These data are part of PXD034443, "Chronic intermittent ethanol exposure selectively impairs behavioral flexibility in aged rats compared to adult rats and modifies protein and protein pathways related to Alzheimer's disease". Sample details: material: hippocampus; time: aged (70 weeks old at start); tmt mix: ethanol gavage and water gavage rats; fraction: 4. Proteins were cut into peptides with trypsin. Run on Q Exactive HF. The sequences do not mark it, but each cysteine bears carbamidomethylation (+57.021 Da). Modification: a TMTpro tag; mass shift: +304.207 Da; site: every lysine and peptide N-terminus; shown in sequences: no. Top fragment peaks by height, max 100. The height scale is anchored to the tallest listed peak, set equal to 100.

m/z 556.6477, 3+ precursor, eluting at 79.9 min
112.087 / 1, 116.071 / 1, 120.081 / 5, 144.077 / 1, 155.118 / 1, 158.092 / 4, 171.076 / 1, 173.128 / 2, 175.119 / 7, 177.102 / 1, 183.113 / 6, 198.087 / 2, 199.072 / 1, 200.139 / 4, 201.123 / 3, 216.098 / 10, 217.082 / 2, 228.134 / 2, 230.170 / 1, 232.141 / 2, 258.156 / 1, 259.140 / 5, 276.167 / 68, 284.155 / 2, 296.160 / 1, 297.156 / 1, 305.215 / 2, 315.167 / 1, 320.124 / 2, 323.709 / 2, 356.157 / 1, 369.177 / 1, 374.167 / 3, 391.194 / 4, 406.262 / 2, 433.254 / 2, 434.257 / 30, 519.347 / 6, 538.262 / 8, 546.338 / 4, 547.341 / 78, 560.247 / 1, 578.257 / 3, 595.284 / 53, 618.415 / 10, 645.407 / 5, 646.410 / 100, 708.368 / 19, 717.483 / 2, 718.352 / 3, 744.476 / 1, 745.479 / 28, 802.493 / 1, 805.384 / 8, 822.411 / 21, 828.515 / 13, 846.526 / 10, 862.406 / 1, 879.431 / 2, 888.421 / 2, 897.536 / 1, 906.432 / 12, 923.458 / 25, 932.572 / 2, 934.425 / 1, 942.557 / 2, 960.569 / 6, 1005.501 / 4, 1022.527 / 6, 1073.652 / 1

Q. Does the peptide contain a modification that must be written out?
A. No, nothing to report.

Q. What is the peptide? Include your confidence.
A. ELVVTNLGFDTR (secure, 99%)

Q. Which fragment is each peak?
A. 646.410: b3; 547.341: b2; 276.167: y2; 595.284: y5; 434.257: b1; 745.479: b4; 923.458: y8; 822.411: y7; 708.368: y6; 828.515: b5-H2O; 906.432: y8-NH3; 618.415: a3; 216.098: internal TN; 846.526: b5; 805.384: y7-NH3; 538.262: y4; 175.119: y1; 1022.527: y9; 519.347: a2; 960.569: b6; 183.113: internal VT-H2O; 259.140: y2-NH3; 120.081: immonium F; 1005.501: y9-NH3; 200.139: internal NL-CO; 391.194: y3; 158.092: y1-NH3; 374.167: y3-NH3; 201.123: internal VT; 578.257: y5-NH3; 942.557: b6-H2O; 717.483: a4; 198.087: internal TN-H2O; 406.262: a1; 173.128: internal VT-CO; 305.215: whole tag; 932.572: a6; 228.134: internal NL; 217.082: internal DT; 320.124: internal GFD; 297.156: internal VTN-H2O; 258.156: y2-H2O; 1073.652: b7; 315.167: internal VTN; 199.072: internal DT-H2O; 112.087: immonium R-NH3

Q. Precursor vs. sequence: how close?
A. The theoretical m/z is 556.6478, which gives an error of -0.1 ppm.